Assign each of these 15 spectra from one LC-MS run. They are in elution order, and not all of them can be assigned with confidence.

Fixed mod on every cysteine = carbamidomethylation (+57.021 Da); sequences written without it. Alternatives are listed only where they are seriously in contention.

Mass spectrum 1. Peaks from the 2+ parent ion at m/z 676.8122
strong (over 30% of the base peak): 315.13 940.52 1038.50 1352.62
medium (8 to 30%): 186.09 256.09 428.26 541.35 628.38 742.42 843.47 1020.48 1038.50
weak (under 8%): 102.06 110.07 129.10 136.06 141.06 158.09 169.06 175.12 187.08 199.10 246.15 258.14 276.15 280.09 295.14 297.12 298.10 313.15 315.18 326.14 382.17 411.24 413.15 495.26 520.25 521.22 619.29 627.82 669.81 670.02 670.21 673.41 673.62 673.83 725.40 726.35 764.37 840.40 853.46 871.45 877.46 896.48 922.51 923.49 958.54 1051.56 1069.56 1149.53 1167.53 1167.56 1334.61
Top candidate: NAEPTNSLLS(ph)AR
Confidence: near certain, 99%
Modified residues: phosphorylation on S10; Cleavages seen: 7 of 11; Order not fixed by the main ion series: N1-A2, P4-T5, S7-L9
Explained peaks:
mz,ion
175.12,y1
246.15,y2
413.15,y3
726.35,y6
840.40,y7
1038.50,y9
1167.53,y10
186.09,b2
315.13,b3
315.18,y3-H3PO4
428.26,y4-H3PO4
541.35,y5-H3PO4
628.38,y6-H3PO4
742.42,y7-H3PO4
843.47,y8-H3PO4
940.52,y9-H3PO4
1020.48,y9-H2O
1069.56,y10-H3PO4
1149.53,y10-H2O
169.06,b2-NH3
297.12,b3-H2O
298.10,b3-NH3
158.09,a2
627.82,precursor-H3PO4^2+
1352.62,precursor
295.14,int(PTN-H2O)
313.15,int(PTN)

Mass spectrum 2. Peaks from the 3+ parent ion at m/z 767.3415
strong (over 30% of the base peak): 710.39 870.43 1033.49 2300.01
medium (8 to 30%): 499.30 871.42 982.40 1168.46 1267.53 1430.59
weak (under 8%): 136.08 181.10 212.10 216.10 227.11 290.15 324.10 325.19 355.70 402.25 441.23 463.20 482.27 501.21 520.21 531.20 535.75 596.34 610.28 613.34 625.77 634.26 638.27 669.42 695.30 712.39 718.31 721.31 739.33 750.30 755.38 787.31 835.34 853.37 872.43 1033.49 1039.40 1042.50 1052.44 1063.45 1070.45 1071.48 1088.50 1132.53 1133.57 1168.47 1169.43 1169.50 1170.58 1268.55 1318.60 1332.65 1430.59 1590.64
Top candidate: SRS(ph)QVTNEGEVYCPNPNIR
Confidence: likely, 70%
Other possibilities: S(ph)RSQVTNEGEVYCPNPNIR - long shot, 30%
Explained peaks (top candidate):
mz,ion
402.25,y3
499.30,y4
613.34,y5
710.39,y6
355.70,y6^2+
870.43,y7
1033.49,y8
1318.60,y11
638.27,b5
853.37,b7
982.40,b8
1039.40,b9
520.21,b9^2+
1168.47,b10
1267.53,b11
634.26,b11^2+
1430.59,b12
1590.64,b13
1063.45,b18^2+
482.27,y4-NH3
227.11,b2-NH3
721.31,b6-H2O
755.38,b7-H3PO4
835.34,b7-H2O
535.75,b10-H3PO4^2+
787.31,b13-NH3^2+
2300.01,precursor
216.10,int(TN)
325.19,int(PNI)
136.08,imm. Y

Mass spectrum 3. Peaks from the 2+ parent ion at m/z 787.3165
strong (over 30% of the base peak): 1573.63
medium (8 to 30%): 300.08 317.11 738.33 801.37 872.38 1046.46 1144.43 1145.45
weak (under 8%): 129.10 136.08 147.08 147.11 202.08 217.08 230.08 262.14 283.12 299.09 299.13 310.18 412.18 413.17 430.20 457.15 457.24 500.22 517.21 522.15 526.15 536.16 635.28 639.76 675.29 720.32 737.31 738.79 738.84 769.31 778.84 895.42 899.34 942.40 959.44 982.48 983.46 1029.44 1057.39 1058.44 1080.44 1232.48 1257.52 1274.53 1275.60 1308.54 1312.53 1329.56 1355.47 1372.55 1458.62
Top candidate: SNDLSSAS(ph)QM(ox)FYK
Confidence: near certain, 99%
Modified residues: phosphorylation on S8 and oxidation on M10; Cleavages seen: 8 of 12; Order not fixed by the main ion series: S1-N2, S6-A7, S8-M10
Explained peaks:
mz,ion
147.11,y1
310.18,y2
457.24,y3
899.34,y6
1057.39,y8
1144.43,y9
1257.52,y10
1372.55,y11
202.08,b2
317.11,b3
430.20,b4
675.29,b7
129.10,y1-H2O
801.37,y6-H3PO4
959.44,y8-H3PO4
1046.46,y9-H3PO4
1080.44,y9-CH4SO
299.09,b3-H2O
300.08,b3-NH3
412.18,b4-H2O
413.17,b4-NH3
872.38,b9-H3PO4
1329.56,b12-H3PO4
738.33,precursor-H3PO4^2+
1573.63,precursor
230.08,int(ND)
136.08,imm. Y

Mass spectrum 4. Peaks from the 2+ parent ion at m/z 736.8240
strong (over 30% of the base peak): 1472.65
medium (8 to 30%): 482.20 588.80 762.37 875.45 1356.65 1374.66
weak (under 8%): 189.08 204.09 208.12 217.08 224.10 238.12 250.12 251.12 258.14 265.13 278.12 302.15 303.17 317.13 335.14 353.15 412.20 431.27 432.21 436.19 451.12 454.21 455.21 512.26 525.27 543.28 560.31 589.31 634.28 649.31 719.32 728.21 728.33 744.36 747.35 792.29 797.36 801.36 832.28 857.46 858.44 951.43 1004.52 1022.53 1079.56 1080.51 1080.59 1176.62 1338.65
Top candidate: (ac)-SS(ph)PGFLSDEQRK
Confidence: likely, 75%
Other possibilities: (ac)-S(ph)SPGFLSDEQRK - long shot, 25%
Explained peaks (top candidate):
mz,ion
431.27,y3
560.31,y4
762.37,y6
875.45,y7
1022.53,y8
1079.56,y9
588.80,y10^2+
451.12,b4
543.28,y4-NH3
744.36,y6-H2O
857.46,y7-H2O
858.44,y7-NH3
1004.52,y8-H2O
353.15,b4-H3PO4
1472.65,precursor
302.15,int(PGF)

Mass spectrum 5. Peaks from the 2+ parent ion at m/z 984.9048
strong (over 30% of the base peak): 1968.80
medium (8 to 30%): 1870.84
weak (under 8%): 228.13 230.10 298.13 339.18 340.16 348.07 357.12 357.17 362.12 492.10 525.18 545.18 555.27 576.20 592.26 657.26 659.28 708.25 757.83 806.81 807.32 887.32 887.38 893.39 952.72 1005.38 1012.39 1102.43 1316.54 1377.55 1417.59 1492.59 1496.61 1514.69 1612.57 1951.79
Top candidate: NLEPTPAS(ph)DKEDDSNEK
Confidence: likely, 80%
Other possibilities: NLEPT(ph)PASDKEDDSNEK - long shot, 5%
Explained peaks (top candidate):
mz,ion
592.26,y5
806.81,y14^2+
228.13,b2
357.17,b3
555.27,b5
1005.38,b9
1377.55,b12
1492.59,b13
1316.54,y12-H3PO4
1417.59,y13-H3PO4
1514.69,y14-H3PO4
757.83,y14-H3PO4^2+
340.16,b3-NH3
1968.80,precursor

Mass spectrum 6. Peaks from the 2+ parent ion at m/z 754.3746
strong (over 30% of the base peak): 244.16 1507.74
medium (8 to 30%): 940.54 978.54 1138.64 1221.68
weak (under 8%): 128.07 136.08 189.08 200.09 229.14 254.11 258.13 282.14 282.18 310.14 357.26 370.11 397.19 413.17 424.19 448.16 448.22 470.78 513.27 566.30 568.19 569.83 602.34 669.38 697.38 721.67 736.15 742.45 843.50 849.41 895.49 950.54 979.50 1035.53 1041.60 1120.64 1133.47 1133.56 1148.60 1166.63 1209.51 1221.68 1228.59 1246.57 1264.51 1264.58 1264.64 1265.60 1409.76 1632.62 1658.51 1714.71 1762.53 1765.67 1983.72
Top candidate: STT(ph)PTPTGSGLAIPK
Confidence: toss-up, 60%
Other possibilities: S(ph)TTPTPTGSGLAIPK - long shot, 30%; ST(ph)TPTPTGSGLAIPK - long shot, 5%
Explained peaks (top candidate):
mz,ion
244.16,y2
742.45,y8
843.50,y9
940.54,y10
470.78,y10^2+
1041.60,y11
1138.64,y12
569.83,y12^2+
370.11,b3
568.19,b5
1264.58,b13
1120.64,y12-H2O
1221.68,y13-H3PO4
1133.47,b12-H2O
1246.57,b13-H2O
1507.74,precursor
282.18,int(AIP)
513.27,int(PTGSGL)

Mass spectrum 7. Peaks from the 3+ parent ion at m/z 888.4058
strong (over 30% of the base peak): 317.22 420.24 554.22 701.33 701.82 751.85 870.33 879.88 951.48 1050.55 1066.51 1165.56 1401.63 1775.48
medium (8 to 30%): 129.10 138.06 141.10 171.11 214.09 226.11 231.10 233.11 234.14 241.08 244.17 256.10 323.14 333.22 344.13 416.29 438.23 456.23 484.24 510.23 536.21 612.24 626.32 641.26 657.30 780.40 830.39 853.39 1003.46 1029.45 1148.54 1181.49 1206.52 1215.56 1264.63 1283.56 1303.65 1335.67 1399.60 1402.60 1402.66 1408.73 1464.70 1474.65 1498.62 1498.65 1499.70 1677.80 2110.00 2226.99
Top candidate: S(ph)VSSISSNNGSVEAVVDGNSSSVSVSK
Confidence: toss-up, 45%
Other possibilities: SVS(ph)SISSNNGSVEAVVDGNSSSVSVSK - long shot, 35%; SVSS(ph)ISSNNGSVEAVVDGNSSSVSVSK - long shot, 10%
Explained peaks (top candidate):
mz,ion
234.14,y2
333.22,y3
420.24,y4
780.40,y8
951.48,y10
1066.51,y11
1165.56,y12
1264.63,y13
1335.67,y14
1464.70,y15
2110.00,y22
554.22,b5
641.26,b6
1399.60,b14
1498.65,b15
1148.54,y12-NH3
1003.46,y21-NH3^2+
536.21,b5-H2O
1181.49,b12-H2O

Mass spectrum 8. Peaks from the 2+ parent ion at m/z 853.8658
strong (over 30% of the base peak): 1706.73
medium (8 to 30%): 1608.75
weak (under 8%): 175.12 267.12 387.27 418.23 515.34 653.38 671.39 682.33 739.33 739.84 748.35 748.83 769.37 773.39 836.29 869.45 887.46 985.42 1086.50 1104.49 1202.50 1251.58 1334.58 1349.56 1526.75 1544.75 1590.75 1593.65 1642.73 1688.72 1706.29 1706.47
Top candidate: LPM(ox)FGCTDSS(ph)QVLR
Confidence: likely, 80%
Other possibilities: LPM(ox)FGCTDS(ph)SQVLR - long shot, 20%
Explained peaks (top candidate):
mz,ion
175.12,y1
387.27,y3
515.34,y4
682.33,y5
769.37,y6
985.42,y8
1202.50,y10
1349.56,y11
1593.65,y13
671.39,y6-H3PO4
887.46,y8-H3PO4
1104.49,y10-H3PO4
1251.58,y11-H3PO4
748.35,y13-H3PO4^2+
1706.73,precursor

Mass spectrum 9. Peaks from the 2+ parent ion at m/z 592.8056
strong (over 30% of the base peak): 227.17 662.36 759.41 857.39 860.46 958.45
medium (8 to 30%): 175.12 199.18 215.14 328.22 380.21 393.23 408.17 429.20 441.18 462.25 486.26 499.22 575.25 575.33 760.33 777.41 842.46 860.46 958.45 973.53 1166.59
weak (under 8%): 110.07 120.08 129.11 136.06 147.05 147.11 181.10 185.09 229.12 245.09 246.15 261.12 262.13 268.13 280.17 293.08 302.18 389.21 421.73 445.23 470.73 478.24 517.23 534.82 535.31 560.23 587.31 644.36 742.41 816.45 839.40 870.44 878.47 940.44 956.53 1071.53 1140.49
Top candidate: ILTPSIS(ph)FAR
Confidence: near certain, 99%
Modified residues: phosphorylation on S7; Cleavages seen: 8 of 9; Order not fixed by the main ion series: S5-I6
Explained peaks:
mz,ion
175.12,y1
246.15,y2
393.23,y3
560.23,y4
760.33,y6
857.39,y7
429.20,y7^2+
958.45,y8
1071.53,y9
227.17,b2
328.22,b3
462.25,y4-H3PO4
575.33,y5-H3PO4
662.36,y6-H3PO4
759.41,y7-H3PO4
380.21,y7-H3PO4^2+
860.46,y8-H3PO4
940.44,y8-H2O
470.73,y8-H2O^2+
199.18,a2
185.09,int(PS)
215.14,int(LT)
120.08,imm. F

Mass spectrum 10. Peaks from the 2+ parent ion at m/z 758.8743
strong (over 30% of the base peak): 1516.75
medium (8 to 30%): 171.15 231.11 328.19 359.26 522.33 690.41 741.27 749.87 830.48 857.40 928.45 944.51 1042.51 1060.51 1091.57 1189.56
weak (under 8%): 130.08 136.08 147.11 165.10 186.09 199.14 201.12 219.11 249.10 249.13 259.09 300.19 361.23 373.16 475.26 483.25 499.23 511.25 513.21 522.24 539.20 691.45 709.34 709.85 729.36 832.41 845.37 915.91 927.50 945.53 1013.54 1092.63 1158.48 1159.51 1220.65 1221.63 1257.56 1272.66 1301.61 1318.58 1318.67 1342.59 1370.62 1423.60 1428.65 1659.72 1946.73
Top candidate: VVEFNAS(ph)PAYVLK
Confidence: near certain, 99%
Modified residues: phosphorylation on S7; Cleavages seen: 11 of 12; Order not fixed by the main ion series: P8-A9
Explained peaks:
mz,ion
147.11,y1
359.26,y3
522.33,y4
690.41,y6
857.40,y7
928.45,y8
1042.51,y9
1189.56,y10
1318.58,y11
709.34,y12^2+
328.19,b3
475.26,b4
1158.48,b10
1257.56,b11
1370.62,b12
130.08,y1-NH3
830.48,y8-H3PO4
944.51,y9-H3PO4
1091.57,y10-H3PO4
1220.65,y11-H3PO4
729.36,b7-H3PO4
1060.51,b10-H3PO4
1272.66,b12-H3PO4
171.15,a2
300.19,a3
749.87,precursor-H2O^2+
1516.75,precursor

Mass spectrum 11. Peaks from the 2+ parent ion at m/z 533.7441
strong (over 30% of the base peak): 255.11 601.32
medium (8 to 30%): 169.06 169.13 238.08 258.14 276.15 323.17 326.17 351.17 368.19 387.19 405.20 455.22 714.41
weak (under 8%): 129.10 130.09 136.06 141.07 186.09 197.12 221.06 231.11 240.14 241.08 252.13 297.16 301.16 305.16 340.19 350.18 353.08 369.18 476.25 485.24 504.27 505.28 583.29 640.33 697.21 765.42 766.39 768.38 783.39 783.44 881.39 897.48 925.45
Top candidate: ANS(ph)IPVEEK
Confidence: near certain, 99%
Modified residues: phosphorylation on S3; Cleavages seen: 6 of 8; Order not fixed by the main ion series: A1-N2, E8-K9
Explained peaks:
mz,ion
276.15,y2
405.20,y3
504.27,y4
601.32,y5
301.16,y5^2+
714.41,y6
881.39,y7
186.09,b2
353.08,b3
130.09,y1-NH3
258.14,y2-H2O
387.19,y3-H2O
897.48,y8-H3PO4
169.06,b2-NH3
255.11,b3-H3PO4
368.19,b4-H3PO4
326.17,int(PVE)

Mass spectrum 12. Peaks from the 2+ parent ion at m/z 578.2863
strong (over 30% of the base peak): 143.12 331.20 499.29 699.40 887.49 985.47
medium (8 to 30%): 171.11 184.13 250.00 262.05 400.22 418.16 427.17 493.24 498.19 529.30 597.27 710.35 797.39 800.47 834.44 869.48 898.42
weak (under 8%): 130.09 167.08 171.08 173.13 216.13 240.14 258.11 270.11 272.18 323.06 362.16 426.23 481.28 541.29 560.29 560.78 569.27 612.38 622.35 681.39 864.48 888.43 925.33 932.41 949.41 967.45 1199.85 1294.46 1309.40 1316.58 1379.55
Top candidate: AVSTSLVS(ph)PSK
Confidence: very likely, 95%
Modified residues: phosphorylation on S8; Cleavages seen: 7 of 10; Order not fixed by the main ion series: A1-V2, P9-K11
Explained peaks:
mz,ion
331.20,y3
498.19,y4
597.27,y5
710.35,y6
797.39,y7
898.42,y8
985.47,y9
493.24,y9^2+
171.11,b2
216.13,y2-H2O
400.22,y4-H3PO4
499.29,y5-H3PO4
612.38,y6-H3PO4
699.40,y7-H3PO4
887.49,y9-H3PO4
967.45,y9-H2O
240.14,b3-H2O
541.29,b6-H2O
143.12,a2
529.30,precursor-H3PO4^2+

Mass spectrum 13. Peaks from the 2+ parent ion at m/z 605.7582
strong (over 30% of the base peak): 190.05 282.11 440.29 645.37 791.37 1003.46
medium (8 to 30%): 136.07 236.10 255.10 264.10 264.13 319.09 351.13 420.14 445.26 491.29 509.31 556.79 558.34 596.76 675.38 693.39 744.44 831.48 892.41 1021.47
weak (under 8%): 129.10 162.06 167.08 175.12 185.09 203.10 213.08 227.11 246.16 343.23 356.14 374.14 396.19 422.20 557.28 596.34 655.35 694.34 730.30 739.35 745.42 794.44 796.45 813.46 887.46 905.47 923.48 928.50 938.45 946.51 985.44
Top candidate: (ac)-M(ox)ETPSS(ph)PPVK
Confidence: very likely, 95%
Modified residues: acetylation on the N-terminus, oxidation on M1 and phosphorylation on S6; Cleavages seen: 5 of 9; Order not fixed by the main ion series: P4-S6, P8-K10
Explained peaks:
mz,ion
343.23,y3
440.29,y4
791.37,y7
396.19,y7^2+
892.41,y8
1021.47,y9
190.05,b1
319.09,b2
420.14,b3
129.10,y1-H2O
509.31,y5-H3PO4
596.34,y6-H3PO4
693.39,y7-H3PO4
794.44,y8-H3PO4
923.48,y9-H3PO4
1003.46,y9-H2O
255.10,b2-CH4SO
162.06,a1
596.76,precursor-H2O^2+
185.09,int(PS)

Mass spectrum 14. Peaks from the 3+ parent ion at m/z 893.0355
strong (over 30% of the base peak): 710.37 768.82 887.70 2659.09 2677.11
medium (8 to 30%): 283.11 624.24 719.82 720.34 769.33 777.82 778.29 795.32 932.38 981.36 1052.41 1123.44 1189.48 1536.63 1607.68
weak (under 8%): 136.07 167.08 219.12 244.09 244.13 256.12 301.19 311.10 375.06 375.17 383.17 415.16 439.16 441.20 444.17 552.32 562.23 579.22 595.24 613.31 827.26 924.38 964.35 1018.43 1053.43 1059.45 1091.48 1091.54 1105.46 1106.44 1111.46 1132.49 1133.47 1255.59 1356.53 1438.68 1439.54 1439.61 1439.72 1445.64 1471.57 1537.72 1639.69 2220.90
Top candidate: M(ox)YQGGAGGGEGAAPSYGGTDS(ph)PPSGAGPK
Confidence: toss-up, 55%
Other possibilities: M(ox)YQGGAGGGEGAAPSY(ph)GGTDSPPSGAGPK - long shot, 20%; M(ox)YQGGAGGGEGAAPSYGGT(ph)DSPPSGAGPK - long shot, 10%
Explained peaks (top candidate):
mz,ion
710.37,y8
777.82,y16^2+
1091.48,y25^2+
311.10,b2
624.24,b6
795.32,b9
981.36,b11
1052.41,b12
1123.44,b13
1132.49,y12-H2O
1189.48,y13-H2O
595.24,y13-H2O^2+
1536.63,y16-H2O
768.82,y16-H2O^2+
1607.68,y17-H2O
1018.43,y23-H2O^2+
2220.90,y26-H2O
1111.46,y26-NH3^2+
375.17,b3-CH4SO
778.29,b9-NH3
964.35,b11-NH3
1059.45,b13-CH4SO
1105.46,b13-H2O
283.11,a2
244.09,int(GGE)

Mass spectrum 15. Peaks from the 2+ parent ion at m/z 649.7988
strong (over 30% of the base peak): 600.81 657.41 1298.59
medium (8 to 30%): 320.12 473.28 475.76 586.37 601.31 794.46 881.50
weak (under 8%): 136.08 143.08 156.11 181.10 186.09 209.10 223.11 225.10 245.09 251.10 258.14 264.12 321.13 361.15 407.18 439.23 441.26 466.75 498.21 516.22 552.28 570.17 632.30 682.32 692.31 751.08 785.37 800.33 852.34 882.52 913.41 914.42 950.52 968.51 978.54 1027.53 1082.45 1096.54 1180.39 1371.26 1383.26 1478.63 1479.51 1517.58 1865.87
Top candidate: SYS(ph)SHALGQLR
Confidence: near certain, 99%
Modified residues: phosphorylation on S3; Cleavages seen: 6 of 10; Order not fixed by the main ion series: S1-Y2, G8-R11
Explained peaks:
mz,ion
473.28,y4
586.37,y5
657.41,y6
794.46,y7
881.50,y8
441.26,y8^2+
251.10,b2
950.52,y9-H3PO4
475.76,y9-H3PO4^2+
320.12,b3-H3PO4
223.11,a2
600.81,precursor-H3PO4^2+
1298.59,precursor
186.09,int(GQ)
209.10,int(HA)
225.10,int(SH)

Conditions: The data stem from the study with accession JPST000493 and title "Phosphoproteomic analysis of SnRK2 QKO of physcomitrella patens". Recorded for this sample: organism: Physcomitrella patens. The proteins underwent trypsin digestion. Mass spectrometer used: TripleTOF 5600.